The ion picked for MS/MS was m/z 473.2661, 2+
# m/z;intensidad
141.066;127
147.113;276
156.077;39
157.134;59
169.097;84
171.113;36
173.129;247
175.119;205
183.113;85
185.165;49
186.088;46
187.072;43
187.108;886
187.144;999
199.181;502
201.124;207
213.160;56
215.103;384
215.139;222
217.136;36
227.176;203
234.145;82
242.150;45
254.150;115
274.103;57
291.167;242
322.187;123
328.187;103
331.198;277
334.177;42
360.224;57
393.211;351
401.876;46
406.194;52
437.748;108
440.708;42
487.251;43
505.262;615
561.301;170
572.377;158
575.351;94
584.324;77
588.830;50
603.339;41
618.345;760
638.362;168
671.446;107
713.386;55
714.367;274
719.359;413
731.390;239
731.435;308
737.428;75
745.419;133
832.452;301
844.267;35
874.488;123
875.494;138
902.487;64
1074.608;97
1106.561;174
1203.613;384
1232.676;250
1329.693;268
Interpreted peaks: 187.108: a2 | 618.345: y6 | 505.262: y5 | 215.103: b2 | 731.435: y7 | 147.113: y1 | 291.167: y3 | 328.187: b3 | 406.194: y4 | 487.251: y5-H2O
Possible identities:
  DVIIVDSGK - very strong, 99%
Modifications: none | Molecular formula: C41H72N10O15 | Calculated monoisotopic mass: 944.5179 Da | Intensity explained: 30% | Backbone bonds with an ion: 6 of 8 | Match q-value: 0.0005 | From protein: Peptidyl-prolyl cis-trans isomerase B (Ppib, P24369) | Organism: Mus musculus | Measured neutral mass: 944.518 Da

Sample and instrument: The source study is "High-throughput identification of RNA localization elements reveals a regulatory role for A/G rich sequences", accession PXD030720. The sample is from Mus musculus. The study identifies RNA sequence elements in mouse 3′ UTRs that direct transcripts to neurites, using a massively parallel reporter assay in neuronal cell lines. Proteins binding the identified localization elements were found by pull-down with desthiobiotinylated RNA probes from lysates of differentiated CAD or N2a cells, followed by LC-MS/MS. Experimental condition: material: RNA pull-down eluate from differentiated neuronal cell lysate; extract: desthiobiotinylated RNA affinity purification. Protease used: trypsin. Analysis was carried out on Q Exactive HF. Fragment m/z values are singly charged equivalents where a charge could be assigned, and as recorded otherwise.